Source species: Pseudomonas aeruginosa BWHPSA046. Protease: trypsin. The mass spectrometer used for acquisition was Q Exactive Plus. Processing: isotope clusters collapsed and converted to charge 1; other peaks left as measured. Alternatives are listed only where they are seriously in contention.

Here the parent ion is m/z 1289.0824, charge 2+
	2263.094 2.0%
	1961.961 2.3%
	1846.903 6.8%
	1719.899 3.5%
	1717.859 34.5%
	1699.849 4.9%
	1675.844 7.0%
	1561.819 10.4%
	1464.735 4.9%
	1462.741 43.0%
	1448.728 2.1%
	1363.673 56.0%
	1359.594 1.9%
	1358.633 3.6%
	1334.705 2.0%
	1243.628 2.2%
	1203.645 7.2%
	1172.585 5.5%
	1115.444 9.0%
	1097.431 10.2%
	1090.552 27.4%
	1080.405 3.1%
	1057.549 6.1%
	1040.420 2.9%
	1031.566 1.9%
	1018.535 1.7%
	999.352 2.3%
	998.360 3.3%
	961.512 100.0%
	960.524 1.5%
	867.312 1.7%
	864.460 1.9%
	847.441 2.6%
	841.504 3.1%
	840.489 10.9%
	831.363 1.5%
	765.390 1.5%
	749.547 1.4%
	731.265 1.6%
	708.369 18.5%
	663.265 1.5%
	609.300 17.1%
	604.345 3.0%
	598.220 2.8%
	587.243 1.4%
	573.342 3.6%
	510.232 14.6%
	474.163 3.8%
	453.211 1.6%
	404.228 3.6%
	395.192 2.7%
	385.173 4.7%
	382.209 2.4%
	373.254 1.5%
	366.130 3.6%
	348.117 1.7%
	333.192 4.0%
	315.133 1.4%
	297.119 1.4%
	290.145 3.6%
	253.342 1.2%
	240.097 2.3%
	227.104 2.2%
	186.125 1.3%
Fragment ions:
- 290.145: y2
- 453.211: y3
- 510.232: y4
- 609.300: y5
- 708.369: y6
- 864.460: y8
- 961.512: y9
- 1090.552: y10
- 1203.645: y11
- 1363.673: y12
- 1462.741: y13
- 1561.819: y14
- 1675.844: y15
- 1846.903: y17
- 1961.961: y18
- 315.133: b2
- 731.265: b5
- 1115.444: b9
- 847.441: y8-NH3
- 297.119: b2-H2O
- 998.360: b8-H2O
- 999.352: b8-NH3
- 1097.431: b9-H2O
- 227.104: internal EP
- 474.163: internal WDDG
Leading candidate: E[Carbamidomethyl]QWDDGNNVVC[Carbamidomethyl]LEPGVVVGYDR
Confidence: 40%
Close rivals: [Carbamidomethyl]-EQWDDGNNVVC[Carbamidomethyl]LEPGVVVGYDR (30%)
Positional isomers that this scan does not fully resolve.
Neutral mass: 2576.150 Da